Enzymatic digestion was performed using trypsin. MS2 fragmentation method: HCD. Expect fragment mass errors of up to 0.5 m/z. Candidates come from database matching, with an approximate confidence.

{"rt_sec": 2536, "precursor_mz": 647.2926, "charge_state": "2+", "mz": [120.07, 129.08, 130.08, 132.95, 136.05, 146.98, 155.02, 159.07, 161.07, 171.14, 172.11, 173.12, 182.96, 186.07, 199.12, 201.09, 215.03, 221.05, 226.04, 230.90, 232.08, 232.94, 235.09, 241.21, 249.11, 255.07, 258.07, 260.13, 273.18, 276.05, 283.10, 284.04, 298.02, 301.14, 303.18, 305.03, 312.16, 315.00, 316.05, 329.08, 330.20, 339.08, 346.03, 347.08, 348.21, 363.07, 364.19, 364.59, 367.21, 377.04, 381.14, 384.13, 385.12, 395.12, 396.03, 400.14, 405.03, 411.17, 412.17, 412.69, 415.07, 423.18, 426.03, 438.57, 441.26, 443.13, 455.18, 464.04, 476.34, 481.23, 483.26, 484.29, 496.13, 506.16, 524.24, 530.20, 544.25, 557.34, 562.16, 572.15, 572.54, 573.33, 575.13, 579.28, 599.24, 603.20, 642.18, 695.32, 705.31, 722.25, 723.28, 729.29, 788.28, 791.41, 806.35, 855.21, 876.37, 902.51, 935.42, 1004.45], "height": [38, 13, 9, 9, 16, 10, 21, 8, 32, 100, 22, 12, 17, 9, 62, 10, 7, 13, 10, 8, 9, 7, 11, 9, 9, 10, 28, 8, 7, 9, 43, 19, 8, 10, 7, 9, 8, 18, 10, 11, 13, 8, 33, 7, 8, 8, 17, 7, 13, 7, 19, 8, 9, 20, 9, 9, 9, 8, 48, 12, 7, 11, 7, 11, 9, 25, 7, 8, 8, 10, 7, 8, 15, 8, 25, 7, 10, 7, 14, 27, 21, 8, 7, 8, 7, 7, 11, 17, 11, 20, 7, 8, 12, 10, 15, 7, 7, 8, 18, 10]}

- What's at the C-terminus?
  A (alanine).

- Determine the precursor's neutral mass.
  Applying (m/z − 1.00728) × 2 yields 1292.571 Da.

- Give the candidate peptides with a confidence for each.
  VVFTDC[+57.0215]PGQEAA
Match probability: 0.99

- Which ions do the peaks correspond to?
  161.07 → y2
572.15 → y6
199.12 → b2
346.03 → b3
562.16 → b5
722.25 → b6
876.37 → b8
1004.45 → b9
400.14 → y4-H2O
544.25 → b5-H2O
171.14 → a2
120.07 → imm. F
723.28 → b6+i

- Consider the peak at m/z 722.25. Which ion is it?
  The peak at m/z 722.25 belongs to b6, i.e. the first 6 residues (VVFTDC), charge 1+.

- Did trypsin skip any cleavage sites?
  No, none.

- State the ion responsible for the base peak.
  m/z 171.14 is labelled a2, which refers to the first 2 residues (VV), charge 1+, minus CO.